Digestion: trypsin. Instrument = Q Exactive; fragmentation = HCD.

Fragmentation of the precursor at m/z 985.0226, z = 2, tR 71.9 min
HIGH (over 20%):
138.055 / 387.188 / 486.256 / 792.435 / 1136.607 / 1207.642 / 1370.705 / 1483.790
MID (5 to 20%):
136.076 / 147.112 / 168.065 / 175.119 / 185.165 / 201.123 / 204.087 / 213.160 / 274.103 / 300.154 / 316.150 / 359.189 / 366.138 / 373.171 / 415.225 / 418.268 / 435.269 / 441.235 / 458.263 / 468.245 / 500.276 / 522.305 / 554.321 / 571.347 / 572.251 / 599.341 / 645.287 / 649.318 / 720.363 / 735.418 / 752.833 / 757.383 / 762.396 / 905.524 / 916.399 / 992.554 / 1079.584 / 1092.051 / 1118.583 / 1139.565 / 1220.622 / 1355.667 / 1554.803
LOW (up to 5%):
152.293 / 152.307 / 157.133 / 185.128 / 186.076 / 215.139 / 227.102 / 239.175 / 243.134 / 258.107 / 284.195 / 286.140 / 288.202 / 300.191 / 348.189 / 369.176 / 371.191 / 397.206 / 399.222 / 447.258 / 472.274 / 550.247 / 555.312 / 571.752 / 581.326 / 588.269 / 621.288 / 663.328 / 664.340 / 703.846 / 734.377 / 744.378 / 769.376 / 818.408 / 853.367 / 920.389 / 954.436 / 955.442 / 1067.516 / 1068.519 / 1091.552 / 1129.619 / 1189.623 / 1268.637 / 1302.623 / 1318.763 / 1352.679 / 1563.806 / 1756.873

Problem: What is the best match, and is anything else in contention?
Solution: VLSDAIYAGSSLGNVSFLR (high)

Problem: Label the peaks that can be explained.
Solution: 136.076 (immonium Y), 157.133 (int. AI-CO), 175.119 (y1), 185.128 (int. AI), 185.165 (a2), 201.123 (int. LS), 213.160 (b2), 274.103 (int. SDA), 288.202 (y2), 300.154 (int. DAI), 300.191 (b3), 316.150 (int. LSD), 348.189 (int. AIY), 387.188 (int. LSDA), 397.206 (b4-H2O), 415.225 (b4), 435.269 (y3), 447.258 (int. VSFL), 458.263 (a5), 468.245 (b5-H2O), 486.256 (b5), 522.305 (y4), 571.347 (a6), 581.326 (b6-H2O), 599.341 (b6), 735.418 (y6), 744.378 (b7-H2O), 762.396 (b7), 792.435 (y7), 905.524 (y8), 992.554 (y9), 1079.584 (y10), 1118.583 (y11-H2O), 1136.607 (y11), 1189.623 (y12-H2O), 1207.642 (y12), 1352.679 (y13-H2O), 1370.705 (y13), 1483.790 (y14), 1554.803 (y15), 1756.873 (y17)